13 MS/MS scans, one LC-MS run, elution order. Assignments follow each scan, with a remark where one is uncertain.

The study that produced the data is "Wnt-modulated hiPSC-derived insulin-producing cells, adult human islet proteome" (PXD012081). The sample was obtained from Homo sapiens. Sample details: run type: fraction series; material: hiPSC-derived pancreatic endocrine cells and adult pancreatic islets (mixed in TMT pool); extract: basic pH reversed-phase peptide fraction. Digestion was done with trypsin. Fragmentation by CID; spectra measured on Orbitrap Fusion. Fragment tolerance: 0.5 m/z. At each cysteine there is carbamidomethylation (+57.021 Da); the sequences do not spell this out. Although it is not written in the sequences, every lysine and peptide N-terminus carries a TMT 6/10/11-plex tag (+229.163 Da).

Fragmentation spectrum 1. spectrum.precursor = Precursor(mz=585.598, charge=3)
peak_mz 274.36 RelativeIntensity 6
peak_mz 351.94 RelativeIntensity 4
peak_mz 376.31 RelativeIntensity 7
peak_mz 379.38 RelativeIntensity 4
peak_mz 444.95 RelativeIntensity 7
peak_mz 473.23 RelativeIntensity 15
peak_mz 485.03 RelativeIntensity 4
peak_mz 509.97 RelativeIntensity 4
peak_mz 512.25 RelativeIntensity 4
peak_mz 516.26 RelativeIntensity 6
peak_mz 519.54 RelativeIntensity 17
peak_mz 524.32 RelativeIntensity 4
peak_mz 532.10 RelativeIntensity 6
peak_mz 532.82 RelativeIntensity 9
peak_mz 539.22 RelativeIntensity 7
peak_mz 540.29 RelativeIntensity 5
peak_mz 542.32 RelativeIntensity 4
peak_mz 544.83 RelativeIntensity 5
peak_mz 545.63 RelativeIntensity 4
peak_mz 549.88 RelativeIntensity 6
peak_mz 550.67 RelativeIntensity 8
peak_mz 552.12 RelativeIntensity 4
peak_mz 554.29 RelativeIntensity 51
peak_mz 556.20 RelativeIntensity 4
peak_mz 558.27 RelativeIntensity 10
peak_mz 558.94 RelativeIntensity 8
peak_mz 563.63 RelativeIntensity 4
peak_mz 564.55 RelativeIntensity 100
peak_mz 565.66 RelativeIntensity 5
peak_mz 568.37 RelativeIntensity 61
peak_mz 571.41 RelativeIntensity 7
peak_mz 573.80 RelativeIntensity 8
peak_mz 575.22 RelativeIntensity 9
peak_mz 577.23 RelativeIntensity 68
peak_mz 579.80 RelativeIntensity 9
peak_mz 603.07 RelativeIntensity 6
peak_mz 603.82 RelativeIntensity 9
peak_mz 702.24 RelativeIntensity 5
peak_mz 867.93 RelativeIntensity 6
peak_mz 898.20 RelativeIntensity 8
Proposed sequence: AGGCYEGEVSHGM[Oxidation]R [probable, 90%]
Mods: oxidation on M13 | Intensity explained: 21% | Bonds covered: 5 of 13 | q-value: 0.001
Fragment ions: 516.26 y(4); 603.07 y(5) +S; 702.24 y(6) +V; 444.95 y(8)++ +GE; 575.22 b(4); 577.23 b(9)++; 579.80 precursor-H2O+++

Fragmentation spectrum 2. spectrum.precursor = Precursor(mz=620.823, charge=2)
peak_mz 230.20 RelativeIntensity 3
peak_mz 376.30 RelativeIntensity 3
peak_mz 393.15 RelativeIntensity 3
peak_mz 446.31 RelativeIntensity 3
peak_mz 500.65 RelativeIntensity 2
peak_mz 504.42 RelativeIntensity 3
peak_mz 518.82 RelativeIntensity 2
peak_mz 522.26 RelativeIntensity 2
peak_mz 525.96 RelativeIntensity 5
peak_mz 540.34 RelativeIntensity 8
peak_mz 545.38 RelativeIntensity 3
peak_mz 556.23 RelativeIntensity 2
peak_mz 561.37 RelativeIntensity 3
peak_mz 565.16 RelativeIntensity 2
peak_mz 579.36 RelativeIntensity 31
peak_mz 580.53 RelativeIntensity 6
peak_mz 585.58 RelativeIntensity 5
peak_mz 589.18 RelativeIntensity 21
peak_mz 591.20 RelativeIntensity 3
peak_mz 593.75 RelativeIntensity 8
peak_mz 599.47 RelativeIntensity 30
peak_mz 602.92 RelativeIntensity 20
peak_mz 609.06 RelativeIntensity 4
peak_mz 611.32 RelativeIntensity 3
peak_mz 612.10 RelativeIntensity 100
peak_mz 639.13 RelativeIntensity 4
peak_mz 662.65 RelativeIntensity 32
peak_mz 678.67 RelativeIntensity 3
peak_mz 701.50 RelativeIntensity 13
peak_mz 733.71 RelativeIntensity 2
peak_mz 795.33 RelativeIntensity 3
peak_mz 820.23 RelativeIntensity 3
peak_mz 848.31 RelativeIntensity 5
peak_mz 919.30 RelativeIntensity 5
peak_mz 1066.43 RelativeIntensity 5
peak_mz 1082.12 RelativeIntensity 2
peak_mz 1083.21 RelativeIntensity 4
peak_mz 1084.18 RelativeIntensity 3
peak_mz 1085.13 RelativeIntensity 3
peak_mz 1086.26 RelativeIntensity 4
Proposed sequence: SETDGTVFR [secure, 99%]
Mods: only the fixed ones | Intensity explained: 48% | Bonds covered: 6 of 8 | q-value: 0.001
Fragment ions: 522.26 y(4); 579.36 y(5) +G; 795.33 y(7) +TD; 446.31 b(2) +SE; 820.23 b(6); 919.30 b(7) +V; 1066.43 b(8) +F; 561.37 y(5)-H2O; 701.50 b(5)-H2O; 612.10 precursor-H2O++; 580.53 y(5) isotope

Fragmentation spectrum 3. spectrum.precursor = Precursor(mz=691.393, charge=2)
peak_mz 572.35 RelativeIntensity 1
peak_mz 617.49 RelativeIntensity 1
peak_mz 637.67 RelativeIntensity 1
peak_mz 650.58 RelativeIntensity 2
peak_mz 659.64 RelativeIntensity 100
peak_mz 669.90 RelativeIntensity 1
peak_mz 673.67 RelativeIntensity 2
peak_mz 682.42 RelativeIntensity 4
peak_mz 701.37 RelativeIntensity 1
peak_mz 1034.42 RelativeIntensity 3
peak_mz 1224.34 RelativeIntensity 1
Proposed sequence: GATIEM[Oxidation]ASK [probable, 90%]
Mods: oxidation on M6 | Intensity explained: 5% | Bonds covered: 2 of 8 | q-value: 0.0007
Fragment ions: 572.35 b(4); 701.37 b(5) +E; 682.42 precursor-H2O++

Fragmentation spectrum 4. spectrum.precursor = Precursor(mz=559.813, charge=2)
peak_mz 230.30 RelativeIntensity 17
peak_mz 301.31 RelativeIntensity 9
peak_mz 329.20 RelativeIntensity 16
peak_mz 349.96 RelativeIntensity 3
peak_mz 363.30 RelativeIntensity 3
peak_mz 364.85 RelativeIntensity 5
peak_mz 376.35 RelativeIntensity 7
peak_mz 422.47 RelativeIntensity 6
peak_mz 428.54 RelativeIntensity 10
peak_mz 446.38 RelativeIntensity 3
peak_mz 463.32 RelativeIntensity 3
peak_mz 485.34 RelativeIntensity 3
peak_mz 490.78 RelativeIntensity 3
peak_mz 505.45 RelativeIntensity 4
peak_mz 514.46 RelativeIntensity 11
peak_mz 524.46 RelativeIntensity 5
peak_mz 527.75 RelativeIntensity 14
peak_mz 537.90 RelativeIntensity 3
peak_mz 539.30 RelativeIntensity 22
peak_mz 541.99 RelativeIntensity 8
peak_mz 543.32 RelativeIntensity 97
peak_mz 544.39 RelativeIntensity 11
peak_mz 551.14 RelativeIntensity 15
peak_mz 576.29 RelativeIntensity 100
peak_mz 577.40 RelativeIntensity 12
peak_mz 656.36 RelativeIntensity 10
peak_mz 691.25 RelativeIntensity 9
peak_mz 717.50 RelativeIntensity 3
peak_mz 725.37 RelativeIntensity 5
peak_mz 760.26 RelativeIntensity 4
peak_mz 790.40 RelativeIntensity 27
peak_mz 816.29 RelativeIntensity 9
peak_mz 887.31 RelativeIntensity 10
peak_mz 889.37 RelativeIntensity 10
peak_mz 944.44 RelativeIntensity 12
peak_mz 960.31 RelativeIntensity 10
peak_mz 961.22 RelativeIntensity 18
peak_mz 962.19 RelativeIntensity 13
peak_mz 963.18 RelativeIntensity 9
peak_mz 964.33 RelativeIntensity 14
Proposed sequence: VVDLCAGR [secure, 99%]
Mods: only the fixed ones | Intensity explained: 58% | Bonds covered: 7 of 7 | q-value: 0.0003
Fragment ions: 576.29 y(5); 691.25 y(6) +D; 790.40 y(7) +V; 329.20 b(1) +V; 543.32 b(3) +VD; 656.36 b(4) +L; 816.29 b(5) +C; 887.31 b(6) +A; 944.44 b(7) +G; 301.31 a(1); 544.39 b(3) isotope; 577.40 y(5) isotope

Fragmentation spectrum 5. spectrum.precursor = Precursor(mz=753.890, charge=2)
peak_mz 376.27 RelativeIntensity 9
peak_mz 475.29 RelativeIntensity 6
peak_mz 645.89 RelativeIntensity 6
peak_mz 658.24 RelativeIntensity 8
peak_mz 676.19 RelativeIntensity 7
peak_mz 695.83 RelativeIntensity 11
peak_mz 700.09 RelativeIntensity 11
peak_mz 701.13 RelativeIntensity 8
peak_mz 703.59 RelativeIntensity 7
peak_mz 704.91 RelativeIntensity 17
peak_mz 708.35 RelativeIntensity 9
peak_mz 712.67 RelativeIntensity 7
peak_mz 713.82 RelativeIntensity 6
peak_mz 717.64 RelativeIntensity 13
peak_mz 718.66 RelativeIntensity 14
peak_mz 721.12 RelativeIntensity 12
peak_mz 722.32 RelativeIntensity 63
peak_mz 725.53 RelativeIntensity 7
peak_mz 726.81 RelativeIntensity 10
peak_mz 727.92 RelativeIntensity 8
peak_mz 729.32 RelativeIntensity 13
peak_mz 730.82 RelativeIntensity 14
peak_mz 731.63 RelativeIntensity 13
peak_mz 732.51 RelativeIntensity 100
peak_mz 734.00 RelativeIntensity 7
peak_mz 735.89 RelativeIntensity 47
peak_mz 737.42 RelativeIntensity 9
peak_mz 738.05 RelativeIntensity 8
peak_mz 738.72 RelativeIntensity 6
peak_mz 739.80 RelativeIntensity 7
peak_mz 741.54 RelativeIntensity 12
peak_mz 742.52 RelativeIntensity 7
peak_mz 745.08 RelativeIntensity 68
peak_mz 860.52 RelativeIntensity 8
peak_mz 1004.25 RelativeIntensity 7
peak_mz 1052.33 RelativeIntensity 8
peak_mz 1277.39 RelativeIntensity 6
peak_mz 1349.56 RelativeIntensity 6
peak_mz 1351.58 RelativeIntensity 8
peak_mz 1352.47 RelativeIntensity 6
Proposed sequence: CLSGNVQCLAR [uncertain, 60%]
Fragment ions: 729.32 y(6)-NH3; 475.29 a(2); 745.08 precursor-H2O++

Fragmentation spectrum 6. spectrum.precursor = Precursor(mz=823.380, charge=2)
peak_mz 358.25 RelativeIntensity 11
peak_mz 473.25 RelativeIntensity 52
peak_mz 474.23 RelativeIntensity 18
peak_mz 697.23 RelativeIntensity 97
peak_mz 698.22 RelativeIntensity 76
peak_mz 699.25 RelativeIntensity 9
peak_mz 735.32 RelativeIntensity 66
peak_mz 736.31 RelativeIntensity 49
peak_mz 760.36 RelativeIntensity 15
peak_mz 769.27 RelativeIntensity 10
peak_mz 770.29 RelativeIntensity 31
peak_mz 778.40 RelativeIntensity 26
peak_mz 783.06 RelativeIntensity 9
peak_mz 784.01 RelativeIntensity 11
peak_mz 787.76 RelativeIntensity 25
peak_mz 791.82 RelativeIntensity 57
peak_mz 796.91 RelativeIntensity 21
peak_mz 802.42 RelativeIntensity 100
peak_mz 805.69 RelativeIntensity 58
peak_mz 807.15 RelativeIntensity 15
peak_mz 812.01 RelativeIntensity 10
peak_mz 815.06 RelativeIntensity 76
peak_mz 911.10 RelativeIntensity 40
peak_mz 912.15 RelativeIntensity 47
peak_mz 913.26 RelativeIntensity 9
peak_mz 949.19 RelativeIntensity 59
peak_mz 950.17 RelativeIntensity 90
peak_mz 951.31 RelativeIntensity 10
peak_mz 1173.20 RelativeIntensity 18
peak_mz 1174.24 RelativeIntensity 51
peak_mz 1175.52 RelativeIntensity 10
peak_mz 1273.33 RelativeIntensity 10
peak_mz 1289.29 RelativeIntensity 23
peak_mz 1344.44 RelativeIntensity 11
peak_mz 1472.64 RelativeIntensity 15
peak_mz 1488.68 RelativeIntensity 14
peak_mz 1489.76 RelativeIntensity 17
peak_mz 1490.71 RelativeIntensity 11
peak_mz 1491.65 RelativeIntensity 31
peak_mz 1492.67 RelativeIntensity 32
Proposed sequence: QDFDVDCYAQR [secure, 98%]
Mods: only the fixed ones | Intensity explained: 33% | Bonds covered: 5 of 10 | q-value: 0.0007
Fragment ions: 697.23 y(5); 812.01 y(6) +D; 911.10 y(7) +V; 1173.20 y(9) +FD; 358.25 b(1) +Q; 473.25 b(2) +D; 735.32 b(4) +FD; 949.19 b(6) +VD; 815.06 precursor-NH3++; 474.23 b(2) isotope

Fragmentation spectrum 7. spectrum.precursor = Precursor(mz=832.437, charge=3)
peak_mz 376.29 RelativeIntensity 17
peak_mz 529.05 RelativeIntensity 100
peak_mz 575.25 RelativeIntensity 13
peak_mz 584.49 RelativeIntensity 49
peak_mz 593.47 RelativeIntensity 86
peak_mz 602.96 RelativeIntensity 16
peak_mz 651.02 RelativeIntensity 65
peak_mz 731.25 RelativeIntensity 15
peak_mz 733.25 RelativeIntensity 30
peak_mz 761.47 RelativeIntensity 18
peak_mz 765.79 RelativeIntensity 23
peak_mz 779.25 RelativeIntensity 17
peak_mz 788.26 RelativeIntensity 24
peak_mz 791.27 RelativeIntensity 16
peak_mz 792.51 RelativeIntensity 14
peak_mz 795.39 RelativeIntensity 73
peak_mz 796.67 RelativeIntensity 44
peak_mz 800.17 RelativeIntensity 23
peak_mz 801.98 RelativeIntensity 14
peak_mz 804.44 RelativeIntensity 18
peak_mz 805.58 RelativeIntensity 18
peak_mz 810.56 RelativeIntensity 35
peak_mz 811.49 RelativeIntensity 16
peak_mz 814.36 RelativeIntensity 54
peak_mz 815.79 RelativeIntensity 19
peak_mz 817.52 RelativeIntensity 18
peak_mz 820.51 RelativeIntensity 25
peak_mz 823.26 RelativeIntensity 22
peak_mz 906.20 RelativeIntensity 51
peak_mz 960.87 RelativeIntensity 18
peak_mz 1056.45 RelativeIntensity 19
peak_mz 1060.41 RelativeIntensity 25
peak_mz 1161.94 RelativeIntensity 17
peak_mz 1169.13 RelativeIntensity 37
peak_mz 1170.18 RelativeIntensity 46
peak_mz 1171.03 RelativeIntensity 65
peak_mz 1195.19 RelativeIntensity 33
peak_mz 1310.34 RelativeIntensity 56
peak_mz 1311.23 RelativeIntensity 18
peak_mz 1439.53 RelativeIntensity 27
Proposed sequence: ESESEDSSDDEPLIKK [secure, 99%]
Mods: only the fixed ones | Intensity explained: 48% | Bonds covered: 8 of 15 | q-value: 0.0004
Fragment ions: 376.29 y(1) +K; 733.25 y(2) +K; 1056.45 y(5) +PLI; 529.05 y(5)++; 593.47 y(6)++ +E; 651.02 y(7)++ +D; 795.39 y(10)++ +SSD; 960.87 y(13)++ +SED; 575.25 b(3) +ESE; 791.27 b(5) +SE; 906.20 b(6) +D; 1195.19 b(9) +SSD; 1310.34 b(10) +D; 1439.53 b(11) +E; 1311.23 b(10) isotope

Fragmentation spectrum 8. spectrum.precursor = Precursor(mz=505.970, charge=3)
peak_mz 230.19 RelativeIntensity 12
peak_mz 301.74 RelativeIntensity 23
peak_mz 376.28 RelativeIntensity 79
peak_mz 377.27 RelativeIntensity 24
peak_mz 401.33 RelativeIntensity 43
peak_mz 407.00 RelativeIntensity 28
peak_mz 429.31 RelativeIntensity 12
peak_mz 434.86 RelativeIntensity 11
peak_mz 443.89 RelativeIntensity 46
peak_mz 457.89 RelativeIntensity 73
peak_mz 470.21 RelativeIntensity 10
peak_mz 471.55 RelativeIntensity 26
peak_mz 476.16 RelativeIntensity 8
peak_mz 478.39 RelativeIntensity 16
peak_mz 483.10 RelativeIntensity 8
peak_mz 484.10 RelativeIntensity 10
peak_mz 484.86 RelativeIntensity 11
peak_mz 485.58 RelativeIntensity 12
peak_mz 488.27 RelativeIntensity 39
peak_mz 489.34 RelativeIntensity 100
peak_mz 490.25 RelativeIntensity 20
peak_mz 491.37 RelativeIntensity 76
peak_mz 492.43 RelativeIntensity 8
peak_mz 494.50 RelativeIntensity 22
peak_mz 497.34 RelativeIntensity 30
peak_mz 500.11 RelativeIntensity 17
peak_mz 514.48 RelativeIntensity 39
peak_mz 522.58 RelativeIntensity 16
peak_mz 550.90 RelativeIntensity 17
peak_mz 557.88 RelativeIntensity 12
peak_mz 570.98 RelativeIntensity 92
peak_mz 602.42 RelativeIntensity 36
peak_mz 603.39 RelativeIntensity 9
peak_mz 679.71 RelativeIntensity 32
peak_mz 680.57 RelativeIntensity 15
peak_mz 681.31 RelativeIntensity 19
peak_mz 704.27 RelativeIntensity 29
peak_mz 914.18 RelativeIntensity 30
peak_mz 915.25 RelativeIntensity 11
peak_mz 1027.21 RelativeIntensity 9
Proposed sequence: QGCEPILIK [secure, 99%]
Mods: only the fixed ones | Intensity explained: 56% | Bonds covered: 6 of 8 | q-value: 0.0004
Fragment ions: 376.28 y(1) +K; 489.34 y(2) +I; 602.42 y(3) +L; 301.74 y(3)++; 407.00 y(5)++ +PI; 471.55 y(6)++ +E; 704.27 b(4); 401.33 b(5)++ +P; 457.89 b(6)++ +I; 514.48 b(7)++ +L; 570.98 b(8)++ +I; 500.11 precursor-H2O+++; 377.27 y(1) isotope; 490.25 y(2) isotope; 603.39 y(3) isotope

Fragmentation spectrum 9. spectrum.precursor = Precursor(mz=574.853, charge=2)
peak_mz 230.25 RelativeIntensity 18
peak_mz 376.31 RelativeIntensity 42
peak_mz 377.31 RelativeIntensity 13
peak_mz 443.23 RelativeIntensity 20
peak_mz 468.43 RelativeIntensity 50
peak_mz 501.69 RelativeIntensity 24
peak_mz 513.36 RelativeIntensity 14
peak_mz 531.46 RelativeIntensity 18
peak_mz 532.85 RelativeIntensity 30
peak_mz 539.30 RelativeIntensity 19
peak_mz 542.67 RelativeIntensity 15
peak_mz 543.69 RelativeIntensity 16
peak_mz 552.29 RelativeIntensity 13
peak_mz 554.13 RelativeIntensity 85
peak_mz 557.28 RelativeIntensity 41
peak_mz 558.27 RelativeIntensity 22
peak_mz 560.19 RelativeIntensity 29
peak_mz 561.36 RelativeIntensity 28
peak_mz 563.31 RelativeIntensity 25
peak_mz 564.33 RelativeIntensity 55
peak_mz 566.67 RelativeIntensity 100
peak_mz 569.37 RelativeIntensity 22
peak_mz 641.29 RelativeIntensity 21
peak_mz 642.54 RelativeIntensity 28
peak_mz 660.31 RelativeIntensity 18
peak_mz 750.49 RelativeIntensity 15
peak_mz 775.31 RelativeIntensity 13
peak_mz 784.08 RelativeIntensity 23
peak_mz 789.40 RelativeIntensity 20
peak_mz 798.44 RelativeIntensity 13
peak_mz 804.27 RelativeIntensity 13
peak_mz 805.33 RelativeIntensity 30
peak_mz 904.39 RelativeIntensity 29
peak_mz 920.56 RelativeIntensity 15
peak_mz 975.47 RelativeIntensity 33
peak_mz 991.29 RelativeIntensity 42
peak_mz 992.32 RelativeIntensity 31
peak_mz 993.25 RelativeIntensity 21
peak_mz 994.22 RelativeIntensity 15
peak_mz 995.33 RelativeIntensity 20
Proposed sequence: GILQYVAR [probable, 90%]
Mods: only the fixed ones | Intensity explained: 12% | Bonds covered: 2 of 7 | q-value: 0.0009
Fragment ions: 513.36 b(3) +GIL; 641.29 b(4) +Q; 566.67 precursor-NH3++

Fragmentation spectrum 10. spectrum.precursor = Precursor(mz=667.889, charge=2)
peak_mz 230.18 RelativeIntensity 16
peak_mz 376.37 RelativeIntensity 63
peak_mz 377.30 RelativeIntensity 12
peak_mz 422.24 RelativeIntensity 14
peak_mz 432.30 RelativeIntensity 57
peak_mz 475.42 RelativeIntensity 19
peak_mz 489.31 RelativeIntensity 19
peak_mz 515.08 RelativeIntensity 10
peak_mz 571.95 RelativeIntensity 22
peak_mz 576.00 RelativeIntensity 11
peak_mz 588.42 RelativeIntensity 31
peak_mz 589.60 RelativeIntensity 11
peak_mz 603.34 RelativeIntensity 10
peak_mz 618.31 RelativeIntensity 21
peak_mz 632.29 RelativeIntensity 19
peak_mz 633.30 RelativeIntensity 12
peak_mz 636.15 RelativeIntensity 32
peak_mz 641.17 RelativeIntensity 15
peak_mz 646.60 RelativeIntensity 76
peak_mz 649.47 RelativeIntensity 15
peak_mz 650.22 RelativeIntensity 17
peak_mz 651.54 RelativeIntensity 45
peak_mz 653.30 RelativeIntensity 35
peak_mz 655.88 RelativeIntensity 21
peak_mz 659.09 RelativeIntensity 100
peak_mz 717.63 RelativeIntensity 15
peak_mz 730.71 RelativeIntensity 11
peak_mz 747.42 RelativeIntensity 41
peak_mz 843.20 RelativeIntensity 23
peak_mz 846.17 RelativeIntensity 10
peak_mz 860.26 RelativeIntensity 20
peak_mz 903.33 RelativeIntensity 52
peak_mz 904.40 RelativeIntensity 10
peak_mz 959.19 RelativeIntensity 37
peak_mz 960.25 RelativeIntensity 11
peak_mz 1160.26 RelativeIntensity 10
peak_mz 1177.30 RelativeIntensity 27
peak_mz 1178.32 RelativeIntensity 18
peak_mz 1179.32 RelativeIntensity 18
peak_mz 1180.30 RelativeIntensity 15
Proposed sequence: SDWELVK [secure, 99%]
Mods: only the fixed ones | Intensity explained: 44% | Bonds covered: 5 of 6 | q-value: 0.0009
Fragment ions: 376.37 y(1) +K; 475.42 y(2) +V; 588.42 y(3) +L; 717.63 y(4) +E; 903.33 y(5) +W; 432.30 b(2) +SD; 618.31 b(3) +W; 747.42 b(4) +E; 860.26 b(5) +L; 659.09 precursor-H2O++; 377.30 y(1) isotope; 589.60 y(3) isotope; 904.40 y(5) isotope

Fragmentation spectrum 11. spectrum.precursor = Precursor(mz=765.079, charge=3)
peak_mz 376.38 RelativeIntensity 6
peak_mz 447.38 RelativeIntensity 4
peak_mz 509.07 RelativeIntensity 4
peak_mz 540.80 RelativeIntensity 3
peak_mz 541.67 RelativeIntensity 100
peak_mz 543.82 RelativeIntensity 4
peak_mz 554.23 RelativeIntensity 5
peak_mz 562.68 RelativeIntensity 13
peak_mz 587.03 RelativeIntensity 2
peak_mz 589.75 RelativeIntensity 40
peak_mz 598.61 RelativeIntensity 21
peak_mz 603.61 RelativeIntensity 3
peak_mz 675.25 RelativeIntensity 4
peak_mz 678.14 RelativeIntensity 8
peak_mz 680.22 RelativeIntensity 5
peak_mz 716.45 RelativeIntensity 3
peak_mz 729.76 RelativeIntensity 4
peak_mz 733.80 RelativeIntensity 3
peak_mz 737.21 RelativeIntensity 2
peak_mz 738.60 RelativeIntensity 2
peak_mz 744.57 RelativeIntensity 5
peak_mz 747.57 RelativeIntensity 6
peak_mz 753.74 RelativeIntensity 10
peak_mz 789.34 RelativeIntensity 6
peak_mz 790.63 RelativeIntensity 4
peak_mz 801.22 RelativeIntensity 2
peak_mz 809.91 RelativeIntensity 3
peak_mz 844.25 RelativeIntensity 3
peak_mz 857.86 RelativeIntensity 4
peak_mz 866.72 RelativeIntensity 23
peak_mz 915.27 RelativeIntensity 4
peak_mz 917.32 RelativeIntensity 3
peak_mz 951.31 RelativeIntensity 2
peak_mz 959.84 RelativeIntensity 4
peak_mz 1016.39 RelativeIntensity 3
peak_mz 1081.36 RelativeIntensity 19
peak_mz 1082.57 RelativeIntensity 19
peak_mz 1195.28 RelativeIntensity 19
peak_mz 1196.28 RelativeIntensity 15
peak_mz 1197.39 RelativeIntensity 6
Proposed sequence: QTSGLQATSSWQNLDAK [probable, 90%]
Mods: only the fixed ones | Intensity explained: 12% | Bonds covered: 7 of 16 | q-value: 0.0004
Fragment ions: 376.38 y(1) +K; 447.38 y(2) +A; 675.25 y(4) +LD; 716.45 b(5); 844.25 b(6) +Q; 1016.39 b(8) +AT; 809.91 b(13)++; 866.72 b(14)++ +L

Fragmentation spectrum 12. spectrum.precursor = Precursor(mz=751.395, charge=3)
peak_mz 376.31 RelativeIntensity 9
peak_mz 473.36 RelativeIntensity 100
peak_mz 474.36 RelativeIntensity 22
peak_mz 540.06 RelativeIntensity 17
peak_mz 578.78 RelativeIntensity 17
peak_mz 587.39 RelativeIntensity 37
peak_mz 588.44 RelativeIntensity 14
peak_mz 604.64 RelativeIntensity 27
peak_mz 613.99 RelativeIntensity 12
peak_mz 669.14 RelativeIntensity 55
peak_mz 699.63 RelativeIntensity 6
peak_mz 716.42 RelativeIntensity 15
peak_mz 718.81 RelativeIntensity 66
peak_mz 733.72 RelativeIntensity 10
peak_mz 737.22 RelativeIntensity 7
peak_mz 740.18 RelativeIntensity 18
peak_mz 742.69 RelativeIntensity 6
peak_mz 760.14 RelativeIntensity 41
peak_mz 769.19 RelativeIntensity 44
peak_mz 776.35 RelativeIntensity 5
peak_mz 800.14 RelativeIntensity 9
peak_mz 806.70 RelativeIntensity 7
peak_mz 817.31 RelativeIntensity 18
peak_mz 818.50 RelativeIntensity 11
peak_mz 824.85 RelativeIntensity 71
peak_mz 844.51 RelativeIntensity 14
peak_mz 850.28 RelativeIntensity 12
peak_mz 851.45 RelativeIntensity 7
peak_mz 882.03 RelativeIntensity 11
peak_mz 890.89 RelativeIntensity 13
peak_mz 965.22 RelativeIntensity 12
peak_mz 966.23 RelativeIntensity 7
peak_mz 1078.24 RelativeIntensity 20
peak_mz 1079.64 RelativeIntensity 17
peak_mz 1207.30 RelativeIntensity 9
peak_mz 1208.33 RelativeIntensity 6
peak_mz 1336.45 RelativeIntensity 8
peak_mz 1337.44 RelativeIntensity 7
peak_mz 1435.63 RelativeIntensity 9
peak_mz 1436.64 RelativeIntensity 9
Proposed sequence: YADGTIDIEEVTENPK [secure, 99%]
Mods: only the fixed ones | Intensity explained: 77% | Bonds covered: 11 of 15 | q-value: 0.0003
Fragment ions: 376.31 y(1) +K; 473.36 y(2) +P; 587.39 y(3) +N; 716.42 y(4) +E; 817.31 y(5) +T; 737.22 b(5); 850.28 b(6) +I; 965.22 b(7) +D; 1078.24 b(8) +I; 540.06 b(8)++; 1207.30 b(9) +E; 604.64 b(9)++; 1336.45 b(10) +E; 669.14 b(10)++; 1435.63 b(11) +V; 718.81 b(11)++; 769.19 b(12)++ +T; 890.89 b(14)++ +EN; 578.78 y(8)-H2O++; 760.14 b(12)-H2O++; 474.36 y(2) isotope; 588.44 y(3) isotope; 818.50 y(5) isotope; 851.45 b(6) isotope; 966.23 b(7) isotope; 1208.33 b(9) isotope; 1337.44 b(10) isotope; 1436.64 b(11) isotope

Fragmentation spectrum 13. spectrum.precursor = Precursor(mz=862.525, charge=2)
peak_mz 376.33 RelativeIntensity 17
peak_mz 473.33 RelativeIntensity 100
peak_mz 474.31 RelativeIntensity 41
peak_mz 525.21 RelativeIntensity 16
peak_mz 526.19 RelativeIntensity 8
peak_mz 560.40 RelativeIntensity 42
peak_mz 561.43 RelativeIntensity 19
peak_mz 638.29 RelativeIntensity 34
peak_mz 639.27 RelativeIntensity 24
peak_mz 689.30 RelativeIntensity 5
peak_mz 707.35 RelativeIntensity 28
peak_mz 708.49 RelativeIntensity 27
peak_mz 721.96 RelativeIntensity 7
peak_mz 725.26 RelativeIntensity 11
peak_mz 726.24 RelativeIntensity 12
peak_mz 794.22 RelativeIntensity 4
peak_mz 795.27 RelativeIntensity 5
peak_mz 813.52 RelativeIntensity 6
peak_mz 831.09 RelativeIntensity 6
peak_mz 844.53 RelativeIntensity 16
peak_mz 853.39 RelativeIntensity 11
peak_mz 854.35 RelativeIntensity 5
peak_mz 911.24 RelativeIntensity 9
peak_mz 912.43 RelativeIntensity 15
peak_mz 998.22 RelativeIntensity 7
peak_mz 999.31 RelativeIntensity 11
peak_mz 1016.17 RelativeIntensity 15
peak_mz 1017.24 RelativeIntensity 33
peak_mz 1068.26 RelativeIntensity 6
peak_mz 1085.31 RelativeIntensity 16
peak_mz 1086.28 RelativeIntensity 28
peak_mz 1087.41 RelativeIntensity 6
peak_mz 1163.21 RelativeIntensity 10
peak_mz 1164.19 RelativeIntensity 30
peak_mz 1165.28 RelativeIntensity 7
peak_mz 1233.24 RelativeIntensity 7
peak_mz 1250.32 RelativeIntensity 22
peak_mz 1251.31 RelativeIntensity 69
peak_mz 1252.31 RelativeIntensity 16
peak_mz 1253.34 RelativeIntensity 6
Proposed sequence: AAVTALASLYGTK [uncertain, 55%]
Fragment ions: 376.33 y(1) +K; 853.39 precursor-H2O++